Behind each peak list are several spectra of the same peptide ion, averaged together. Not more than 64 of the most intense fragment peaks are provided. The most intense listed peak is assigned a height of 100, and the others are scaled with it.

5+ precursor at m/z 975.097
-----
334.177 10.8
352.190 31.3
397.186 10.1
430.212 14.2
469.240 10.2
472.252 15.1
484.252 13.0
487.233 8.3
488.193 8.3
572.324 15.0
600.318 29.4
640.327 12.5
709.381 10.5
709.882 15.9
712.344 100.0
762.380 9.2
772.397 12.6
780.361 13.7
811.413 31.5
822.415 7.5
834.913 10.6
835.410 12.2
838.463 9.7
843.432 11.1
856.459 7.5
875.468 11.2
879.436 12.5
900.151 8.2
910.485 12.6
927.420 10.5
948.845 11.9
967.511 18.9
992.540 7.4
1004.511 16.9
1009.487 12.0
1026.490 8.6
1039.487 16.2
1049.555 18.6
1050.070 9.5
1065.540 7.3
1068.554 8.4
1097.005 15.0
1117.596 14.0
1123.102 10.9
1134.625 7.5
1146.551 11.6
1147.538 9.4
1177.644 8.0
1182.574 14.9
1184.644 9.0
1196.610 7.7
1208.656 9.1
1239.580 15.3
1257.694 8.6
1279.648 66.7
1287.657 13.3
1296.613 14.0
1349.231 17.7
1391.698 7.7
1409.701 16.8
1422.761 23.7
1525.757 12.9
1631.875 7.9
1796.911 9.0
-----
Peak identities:
- 430.212: b4
- 469.240: internal-PNTGV
- 484.252: y4
- 487.233: b5
- 572.324: a6
- 600.318: b6
- 640.327: y12^2
- 712.344: y6
- 811.413: b8
- 900.151: b27^3
- 910.485: b9
- 967.511: b10
- 1068.554: y10
- 1279.648: y12
- 1796.911: b34^2
Candidates, best first:
- C(cam)GIVGLPNVGKSTLFNALTKAGIEAAN(deam)FPFC(cam)TIEPNTGVVPMPDPR | 40%
- C(cam)GIVGLPNVGKSTLFN(deam)ALTKAGIEAANFPFC(cam)TIEPNTGVVPMPDPR | 30%
- C(cam)GIVGLPN(deam)VGKSTLFNALTKAGIEAANFPFC(cam)TIEPNTGVVPMPDPR | 20%
The site of the modification is ambiguous.

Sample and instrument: Source species: Escherichia coli. Fragmentation was carried out by HCD.